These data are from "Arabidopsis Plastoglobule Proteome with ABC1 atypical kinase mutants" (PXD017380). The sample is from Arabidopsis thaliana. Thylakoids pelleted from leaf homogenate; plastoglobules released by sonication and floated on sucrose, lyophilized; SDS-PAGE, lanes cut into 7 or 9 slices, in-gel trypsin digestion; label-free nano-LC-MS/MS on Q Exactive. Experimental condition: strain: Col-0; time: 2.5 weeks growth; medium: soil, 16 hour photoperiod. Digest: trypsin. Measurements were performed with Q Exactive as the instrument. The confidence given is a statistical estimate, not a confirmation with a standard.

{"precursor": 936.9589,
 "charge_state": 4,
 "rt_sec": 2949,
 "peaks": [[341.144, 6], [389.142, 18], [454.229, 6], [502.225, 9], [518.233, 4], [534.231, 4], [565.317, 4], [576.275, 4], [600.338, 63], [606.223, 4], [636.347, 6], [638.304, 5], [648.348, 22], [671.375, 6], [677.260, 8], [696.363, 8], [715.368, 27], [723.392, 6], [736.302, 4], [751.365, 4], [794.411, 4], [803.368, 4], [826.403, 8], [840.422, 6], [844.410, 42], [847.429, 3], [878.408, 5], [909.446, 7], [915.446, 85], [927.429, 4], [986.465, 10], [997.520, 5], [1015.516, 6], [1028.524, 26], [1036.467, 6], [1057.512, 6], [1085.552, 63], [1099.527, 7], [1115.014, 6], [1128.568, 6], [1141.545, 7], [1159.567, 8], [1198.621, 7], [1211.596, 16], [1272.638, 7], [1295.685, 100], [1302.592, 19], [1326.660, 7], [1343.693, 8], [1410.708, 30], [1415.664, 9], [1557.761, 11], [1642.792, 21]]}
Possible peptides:
* GEW[Oxidation]LPGLASPDYLTGSLAGDNGFDPLGLAEDPENLK [35%]
Assignments: int. PEN (341.144), b3 (389.142), int. PENL (454.229), b4 (502.225), y5 (600.338), b6-18 (638.304), y12(2+) (648.348), y6 (715.368), b7-18 (751.365), y7-18 (826.403), b8 (840.422), y7 (844.410), b9-18 (909.446), y8 (915.446), y19(2+) (986.465), y9 (1028.524), y10 (1085.552), y11 (1198.621), y12 (1295.685), b12 (1302.592), y13 (1410.708), b13 (1415.664), y14 (1557.761), b16-18 (1642.792)